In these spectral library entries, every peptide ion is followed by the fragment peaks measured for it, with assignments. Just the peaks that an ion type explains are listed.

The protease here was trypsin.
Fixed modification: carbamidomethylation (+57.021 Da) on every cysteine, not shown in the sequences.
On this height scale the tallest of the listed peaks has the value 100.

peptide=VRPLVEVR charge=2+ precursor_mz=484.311
712.430	100 y6
694.420	65 b6
274.195	62 b5-H2O²⁺
666.424	23 a6
565.386	13 b5
615.378	12 y5
466.317	12 b4
537.384	12 a5
502.299	11 y4
851.510	7 y7-NH3
793.478	5 b7
449.286	5 b4-NH3
538.322	3 int PLVEV
Confidence: near certain